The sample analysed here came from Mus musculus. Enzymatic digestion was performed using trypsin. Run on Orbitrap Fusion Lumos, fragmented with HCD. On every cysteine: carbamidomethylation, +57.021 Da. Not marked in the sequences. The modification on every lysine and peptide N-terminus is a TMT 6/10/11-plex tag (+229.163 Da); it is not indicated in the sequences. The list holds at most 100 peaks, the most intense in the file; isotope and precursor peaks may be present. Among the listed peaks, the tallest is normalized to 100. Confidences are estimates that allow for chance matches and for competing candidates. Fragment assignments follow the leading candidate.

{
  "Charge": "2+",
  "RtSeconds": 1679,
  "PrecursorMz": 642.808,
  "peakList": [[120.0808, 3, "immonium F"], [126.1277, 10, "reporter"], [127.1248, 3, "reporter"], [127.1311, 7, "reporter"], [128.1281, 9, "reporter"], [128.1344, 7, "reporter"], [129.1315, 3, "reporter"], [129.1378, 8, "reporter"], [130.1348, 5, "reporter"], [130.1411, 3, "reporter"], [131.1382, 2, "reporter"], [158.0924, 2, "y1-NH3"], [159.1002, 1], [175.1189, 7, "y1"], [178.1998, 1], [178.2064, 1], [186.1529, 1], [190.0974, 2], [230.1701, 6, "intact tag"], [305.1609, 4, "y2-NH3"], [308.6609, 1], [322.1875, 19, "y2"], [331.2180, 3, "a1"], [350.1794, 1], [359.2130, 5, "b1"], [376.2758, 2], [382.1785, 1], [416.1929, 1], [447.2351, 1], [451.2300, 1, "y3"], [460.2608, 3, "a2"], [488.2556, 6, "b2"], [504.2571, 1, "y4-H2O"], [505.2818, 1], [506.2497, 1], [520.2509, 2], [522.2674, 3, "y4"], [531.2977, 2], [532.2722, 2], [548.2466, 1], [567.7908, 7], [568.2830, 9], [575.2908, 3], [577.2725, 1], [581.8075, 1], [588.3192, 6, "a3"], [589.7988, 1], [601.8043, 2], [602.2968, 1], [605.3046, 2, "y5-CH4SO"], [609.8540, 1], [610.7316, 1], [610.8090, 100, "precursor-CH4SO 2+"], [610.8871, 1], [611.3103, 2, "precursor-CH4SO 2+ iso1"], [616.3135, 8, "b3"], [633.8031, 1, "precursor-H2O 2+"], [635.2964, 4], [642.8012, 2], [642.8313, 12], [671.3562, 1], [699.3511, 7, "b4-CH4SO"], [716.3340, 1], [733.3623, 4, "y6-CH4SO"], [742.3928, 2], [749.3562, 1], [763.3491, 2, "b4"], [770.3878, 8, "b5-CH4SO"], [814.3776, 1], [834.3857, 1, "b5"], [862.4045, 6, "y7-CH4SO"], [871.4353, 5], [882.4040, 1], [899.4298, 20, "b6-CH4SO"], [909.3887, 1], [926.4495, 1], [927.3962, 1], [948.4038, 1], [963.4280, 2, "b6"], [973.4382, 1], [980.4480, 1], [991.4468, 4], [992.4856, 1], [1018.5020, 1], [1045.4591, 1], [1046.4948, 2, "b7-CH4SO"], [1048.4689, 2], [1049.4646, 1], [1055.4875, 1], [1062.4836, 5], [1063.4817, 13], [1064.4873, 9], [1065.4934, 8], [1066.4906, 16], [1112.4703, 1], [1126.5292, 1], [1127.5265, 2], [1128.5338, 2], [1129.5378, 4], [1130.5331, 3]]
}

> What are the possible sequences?
EEQM[+15.9949]AEFR (almost certain)

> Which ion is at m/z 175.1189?
For m/z 175.1189, the assignment is y1: the last residue (R), charge 1+.

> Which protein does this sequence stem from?
Tryptophan 2,3-dioxygenase (Tdo2, P48776), residues 251 to 258.

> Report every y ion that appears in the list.
y1, y2, y3 and y4.